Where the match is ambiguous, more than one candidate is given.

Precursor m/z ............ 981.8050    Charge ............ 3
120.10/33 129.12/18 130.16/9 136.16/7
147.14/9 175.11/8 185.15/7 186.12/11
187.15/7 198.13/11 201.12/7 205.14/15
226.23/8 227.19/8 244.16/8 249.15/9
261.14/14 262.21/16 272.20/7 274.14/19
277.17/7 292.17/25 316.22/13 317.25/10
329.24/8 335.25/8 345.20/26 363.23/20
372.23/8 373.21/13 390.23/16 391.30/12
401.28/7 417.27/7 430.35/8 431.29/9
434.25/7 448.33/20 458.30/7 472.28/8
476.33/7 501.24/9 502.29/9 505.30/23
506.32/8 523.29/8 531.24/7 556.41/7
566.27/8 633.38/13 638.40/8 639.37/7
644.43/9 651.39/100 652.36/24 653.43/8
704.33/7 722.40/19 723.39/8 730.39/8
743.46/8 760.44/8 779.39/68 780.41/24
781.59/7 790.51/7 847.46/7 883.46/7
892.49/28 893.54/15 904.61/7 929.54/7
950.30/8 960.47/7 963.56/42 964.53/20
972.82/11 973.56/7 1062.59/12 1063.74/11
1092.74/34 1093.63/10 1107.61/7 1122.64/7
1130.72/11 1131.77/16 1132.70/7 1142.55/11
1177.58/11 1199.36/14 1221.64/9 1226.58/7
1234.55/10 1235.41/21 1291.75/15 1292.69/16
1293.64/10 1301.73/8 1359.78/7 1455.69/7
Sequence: FGSAIANVGSLNNDKYDDVAIGAPYEDK (secure)
Modified residues: none
Formula: C129H195N33O46
Calculated mass: 2942.3934 Da
Error: -0.1 ppm
Explained intensity: 61%
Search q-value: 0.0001
Order not shown by the fragments: F1-G2, N7-V8, G9-S10, L11-N12, N13-K15, P24-E26
Marked peaks:
imm F	120.10
y1-H2O	129.12
imm Y	136.16
y1	147.14
b2	205.14
y2-H2O	244.16
y2	262.21
b3-H2O	274.14
b3	292.17
a4	335.25
b4-H2O	345.20
b4	363.23
y3-H2O	373.21
y7++	390.23
a5	448.33
b5-H2O	458.30
b5	476.33
y5-H2O or a7	633.38
b7-NH3	644.43
y5	651.39
y5 M+1	652.36
y6	722.40
y6 M+1	723.39
b8-NH3	743.46
b8	760.44
y7	779.39
y7 M+1	780.41
y8	892.49
y8 M+1	893.54
b10	904.61
y9	963.56
y9 M+1	964.53
y10	1062.59
y20++	1092.74
b12	1131.77
b12 M+1	1132.70
y11	1177.58
y22++	1199.36
y23++	1234.55
y12	1292.69
y12 M+1	1293.64
y13	1455.69

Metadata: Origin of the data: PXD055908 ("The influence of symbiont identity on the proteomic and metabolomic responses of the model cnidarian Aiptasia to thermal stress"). The biological material was derived from Exaiptasia diaphana. enzyme=trypsin. Tandem mass spectra were obtained on Orbitrap Fusion Lumos by means of HCD fragmentation. Fragment m/z values are accurate only to about 0.5.